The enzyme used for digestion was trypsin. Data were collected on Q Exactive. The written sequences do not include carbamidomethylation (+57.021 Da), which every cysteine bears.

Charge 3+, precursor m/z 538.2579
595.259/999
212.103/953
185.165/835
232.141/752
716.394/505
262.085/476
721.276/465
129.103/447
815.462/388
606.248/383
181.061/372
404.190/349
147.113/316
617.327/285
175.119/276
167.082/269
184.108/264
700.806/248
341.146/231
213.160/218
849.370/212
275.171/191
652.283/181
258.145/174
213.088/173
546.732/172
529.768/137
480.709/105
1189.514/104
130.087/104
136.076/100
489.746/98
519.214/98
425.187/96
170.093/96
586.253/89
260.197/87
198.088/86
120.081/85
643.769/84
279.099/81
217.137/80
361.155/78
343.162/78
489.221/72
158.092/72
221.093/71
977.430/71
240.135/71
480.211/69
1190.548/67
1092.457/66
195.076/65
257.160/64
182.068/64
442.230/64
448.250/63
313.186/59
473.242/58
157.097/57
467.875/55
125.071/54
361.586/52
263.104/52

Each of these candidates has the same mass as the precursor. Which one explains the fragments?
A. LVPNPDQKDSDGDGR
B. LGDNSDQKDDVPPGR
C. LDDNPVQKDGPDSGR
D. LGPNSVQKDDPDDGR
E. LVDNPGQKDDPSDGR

Final answer: A, LVPNPDQKDSDGDGR. Matched b and y ions stand at 17 for A, 3 for B, 3 for C, 2 for D and 5 for E.

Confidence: 99%
Annotated peaks: [(158.092, "y_1-NH3+"), (175.119, "y_1+"), (184.108, "internal PN-CO"), (185.165, "a_2+"), (212.103, "internal PN"), (213.088, "internal PD"), (213.160, "b_2+"), (232.141, "y_2+"), (257.160, "internal QK"), (341.146, "internal PDQ"), (404.190, "y_4+"), (425.187, "y_8++"), (480.211, "y_9-H2O++"), (480.709, "y_9-NH3++"), (489.221, "y_9++"), (519.214, "y_5+"), (546.732, "y_10++"), (586.253, "y_11-H2O++"), (595.259, "y_11++"), (606.248, "y_6+"), (643.769, "y_12-NH3++"), (652.283, "y_12++"), (700.806, "y_13++"), (721.276, "y_7+"), (849.370, "y_8+"), (977.430, "y_9+"), (1092.457, "y_10+"), (1189.514, "y_11+")]